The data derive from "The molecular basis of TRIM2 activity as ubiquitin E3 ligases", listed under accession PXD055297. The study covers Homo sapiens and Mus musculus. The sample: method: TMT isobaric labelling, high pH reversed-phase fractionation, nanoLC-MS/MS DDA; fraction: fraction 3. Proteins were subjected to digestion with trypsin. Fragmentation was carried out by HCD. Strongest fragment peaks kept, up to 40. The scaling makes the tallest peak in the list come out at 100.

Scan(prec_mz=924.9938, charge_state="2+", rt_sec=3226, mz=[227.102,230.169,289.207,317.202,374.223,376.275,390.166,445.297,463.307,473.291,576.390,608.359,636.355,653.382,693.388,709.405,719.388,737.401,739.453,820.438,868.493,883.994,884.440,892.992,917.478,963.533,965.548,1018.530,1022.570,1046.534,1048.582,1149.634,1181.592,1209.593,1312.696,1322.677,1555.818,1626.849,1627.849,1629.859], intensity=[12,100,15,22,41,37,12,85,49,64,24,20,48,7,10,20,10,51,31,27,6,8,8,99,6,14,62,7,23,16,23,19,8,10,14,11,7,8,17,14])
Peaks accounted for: internal PE at 227.10, intact tag at 230.17, a1 at 289.21, b1 at 317.20, b2 at 374.22, y1 at 376.28, internal PEY at 390.17, a3 at 445.30, y2 at 463.31, b3 at 473.29, y3 at 576.39, a4 at 608.36, b4 at 636.36, a5 at 709.41, b5-H2O at 719.39, b5 at 737.40, y4 at 739.45, b6-CH4SO at 820.44, y5 at 868.49, b6 at 884.44, prec-CH4SO^2 at 892.99, y6 at 965.55, b8-CH4SO at 1046.53, y7-CH4SO at 1048.58, y8-CH4SO at 1149.63, b9-CH4SO at 1209.59, y9-CH4SO at 1312.70, b10-CH4SO at 1322.68
Best match: (tmt)-SGVYTM(ox)PEYLSK(tmt), 0.99
Elemental formula: C78[13C]8H135N15[15N]2O25S
Theoretical neutral mass: 1847.9745 Da
Precursor mass error: -0.8 ppm
Share of listed intensity explained: 88%
Bonds covered: 11 of 11
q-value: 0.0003